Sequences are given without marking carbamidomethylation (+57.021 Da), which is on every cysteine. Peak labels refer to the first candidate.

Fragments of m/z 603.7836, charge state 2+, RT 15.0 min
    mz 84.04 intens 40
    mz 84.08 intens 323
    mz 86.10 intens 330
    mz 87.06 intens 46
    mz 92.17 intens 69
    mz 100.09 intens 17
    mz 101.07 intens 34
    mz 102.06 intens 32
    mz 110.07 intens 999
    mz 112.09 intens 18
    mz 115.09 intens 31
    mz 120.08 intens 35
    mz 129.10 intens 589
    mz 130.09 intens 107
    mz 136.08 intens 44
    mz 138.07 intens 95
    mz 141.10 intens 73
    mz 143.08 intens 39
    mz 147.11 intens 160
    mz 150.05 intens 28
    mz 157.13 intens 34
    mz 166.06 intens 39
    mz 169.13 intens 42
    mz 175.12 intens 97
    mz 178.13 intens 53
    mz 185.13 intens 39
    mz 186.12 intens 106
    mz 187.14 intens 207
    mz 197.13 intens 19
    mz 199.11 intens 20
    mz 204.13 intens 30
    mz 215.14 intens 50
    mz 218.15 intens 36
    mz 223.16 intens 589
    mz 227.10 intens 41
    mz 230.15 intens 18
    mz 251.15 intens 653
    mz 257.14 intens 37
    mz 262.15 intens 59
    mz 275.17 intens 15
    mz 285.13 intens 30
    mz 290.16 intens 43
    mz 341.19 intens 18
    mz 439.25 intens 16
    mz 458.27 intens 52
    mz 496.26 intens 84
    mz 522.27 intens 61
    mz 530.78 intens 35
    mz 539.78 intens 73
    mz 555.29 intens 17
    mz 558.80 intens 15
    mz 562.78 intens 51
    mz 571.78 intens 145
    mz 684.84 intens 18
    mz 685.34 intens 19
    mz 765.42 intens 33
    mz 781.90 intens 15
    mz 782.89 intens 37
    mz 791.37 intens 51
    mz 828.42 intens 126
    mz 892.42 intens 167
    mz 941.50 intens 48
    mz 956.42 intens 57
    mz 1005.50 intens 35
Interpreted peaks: 175.12 = y1 +R, 522.27 = y4 +LSM[Oxidation], 956.42 = y8, 251.15 = b2 +HL, 458.27 = y4-CH4SO, 791.37 = y7-CH4SO, 892.42 = y8-CH4SO, 1005.50 = y9-CH4SO, 223.16 = a2, 571.78 = precursor-CH4SO^2, 187.14 = int LT-CO, 197.13 = int LT-H2O, 215.14 = int LT, 86.10 = imm L/I, 110.07 = imm H, 112.09 = imm R-NH3
Peptide: HLTAM[Oxidation]DLSM[Oxidation]R
Confidence: 90%
Elemental formula: C48H83N15O17S2; Monoisotopic mass: 1205.5533 Da; Precursor error: -0.5 ppm; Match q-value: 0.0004; Protein: Nicotinate-nucleotide pyrophosphorylase [carboxylating] (nadC, B6ELF9); Organism: Aliivibrio salmonicida; Observed mass: 1205.553 Da; Order not fixed by the main ion series: H1-L2, T3-D6, L7-M9

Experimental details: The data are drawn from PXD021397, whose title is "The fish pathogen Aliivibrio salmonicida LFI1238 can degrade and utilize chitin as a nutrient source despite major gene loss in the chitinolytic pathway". Sample from Aliivibrio salmonicida LFI1238. The digest was prepared with trypsin. Instrument = Q Exactive; fragmentation = HCD.